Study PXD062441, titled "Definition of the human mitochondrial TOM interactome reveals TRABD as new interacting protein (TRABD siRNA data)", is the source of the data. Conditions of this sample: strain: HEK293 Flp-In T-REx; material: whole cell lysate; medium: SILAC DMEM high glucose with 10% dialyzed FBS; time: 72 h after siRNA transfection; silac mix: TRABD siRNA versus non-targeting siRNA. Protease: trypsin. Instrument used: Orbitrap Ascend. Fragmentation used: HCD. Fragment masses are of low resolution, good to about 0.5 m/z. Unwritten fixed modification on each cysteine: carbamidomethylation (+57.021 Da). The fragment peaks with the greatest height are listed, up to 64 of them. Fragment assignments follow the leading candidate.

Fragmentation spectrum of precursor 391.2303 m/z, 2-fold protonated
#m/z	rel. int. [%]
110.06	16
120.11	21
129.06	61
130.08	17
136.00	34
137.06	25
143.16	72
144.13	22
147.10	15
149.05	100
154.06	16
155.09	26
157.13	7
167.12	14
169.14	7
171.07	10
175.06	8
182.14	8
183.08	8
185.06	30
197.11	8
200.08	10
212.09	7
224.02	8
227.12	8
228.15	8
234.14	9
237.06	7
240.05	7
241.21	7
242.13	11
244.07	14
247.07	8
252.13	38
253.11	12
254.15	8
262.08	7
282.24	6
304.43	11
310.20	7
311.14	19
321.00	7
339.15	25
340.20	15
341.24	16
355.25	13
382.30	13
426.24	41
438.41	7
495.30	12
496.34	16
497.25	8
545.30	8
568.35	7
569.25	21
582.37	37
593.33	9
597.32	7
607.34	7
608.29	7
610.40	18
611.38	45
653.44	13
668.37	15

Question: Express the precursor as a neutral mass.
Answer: 780.446 Da; that is (m/z − 1.00728) times 2.

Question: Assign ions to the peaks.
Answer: 185.06 [y_1 +R(+10.01)], 242.13 [y_2 +G], 355.25 [y_3 +I], 426.24 [y_4 +A], 582.37 [y_6 +GV], 653.44 [y_7 +A], 200.08 [b_2 +QA], 597.32 [b_7], 167.12 [y_1-18], 182.14 [b_2-18], 240.05 [b_3-17], 339.15 [b_4-17], 382.30 [p-18(2+)]

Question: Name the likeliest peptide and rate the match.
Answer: QAGVAIGR(+10.01) (99%)

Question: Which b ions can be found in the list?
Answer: b2 and b7.

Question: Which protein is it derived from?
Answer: PHD finger-like domain-containing protein 5A (PHF5A, Q7RTV0), residues 14 to 21.

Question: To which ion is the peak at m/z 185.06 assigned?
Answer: The peak at m/z 185.06 belongs to y_1, i.e. the last residue (R), charge 1+.